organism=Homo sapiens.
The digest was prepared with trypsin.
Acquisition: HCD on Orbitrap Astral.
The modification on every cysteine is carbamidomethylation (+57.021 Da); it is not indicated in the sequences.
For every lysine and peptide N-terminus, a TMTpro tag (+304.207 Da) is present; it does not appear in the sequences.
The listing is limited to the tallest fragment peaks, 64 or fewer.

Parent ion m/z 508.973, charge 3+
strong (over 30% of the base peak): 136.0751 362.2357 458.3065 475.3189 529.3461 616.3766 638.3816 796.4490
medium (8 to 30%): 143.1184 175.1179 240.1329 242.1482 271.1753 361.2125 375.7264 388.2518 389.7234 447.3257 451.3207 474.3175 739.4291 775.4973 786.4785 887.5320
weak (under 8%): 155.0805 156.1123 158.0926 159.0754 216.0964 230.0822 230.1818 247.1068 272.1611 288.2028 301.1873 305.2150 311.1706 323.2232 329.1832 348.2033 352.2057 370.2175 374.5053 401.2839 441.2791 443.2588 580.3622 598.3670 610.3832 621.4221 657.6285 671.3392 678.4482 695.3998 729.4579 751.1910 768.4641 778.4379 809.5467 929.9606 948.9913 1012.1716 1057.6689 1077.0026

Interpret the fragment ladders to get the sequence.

The neutral mass of the precursor (m/z 508.973, 3+) is 1523.897 Da.

y series read C-terminus first; origin at water plus a proton (19.018):
y1 175.1179: +156.1001 = R
y2 288.2028: +113.0849 = L/I
y3 401.2839: +113.0811 = L/I
y4 458.3065: +57.0226 = G
y5 529.3461: +71.0396 = A
y6 616.3766: +87.0305 = S
y7 729.4579: +113.0813 = L/I
y8 786.4785: +57.0206 = G
y9 887.5320: +101.0535 = T
Delta (MH+ - last y): 637.37 = maybe F + W, after taking off the terminal +304.21; order not shown

For the b series, read from the N-terminus and start from a proton (1.007):
b1 362.2357: +361.2284 = G with the terminal +304.21
b2 475.3189: +113.0832 = L/I
b3 638.3816: +163.0627 = Y
b4 739.4291: +101.0475 = T
b5 796.4490: +57.0199 = G

With a calculated mass of 1523.900 Da, GIYTGLSAGLLR is the matched peptide. These steps cannot tell L from I.

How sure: 0.99
Assigned peaks:
ion	m/z
imm Y	136.08
y1-NH3	158.09
int. TG	159.08
y1	175.12
int. SAG	216.10
int. AGL	242.15
y2-NH3	271.18
int. TGL	272.16
y2	288.20
whole tag	305.22
int. GLSA	329.18
b1	362.24
y3	401.28
y4-NH3	441.28
a2	447.33
y4	458.31
b2	475.32
y5	529.35
y6-H2O	598.37
a3	610.38
y6	616.38
b3	638.38
y7	729.46
b4	739.43
y8-H2O	768.46
b5-H2O	778.44
y8	786.48
b5	796.45
y9	887.53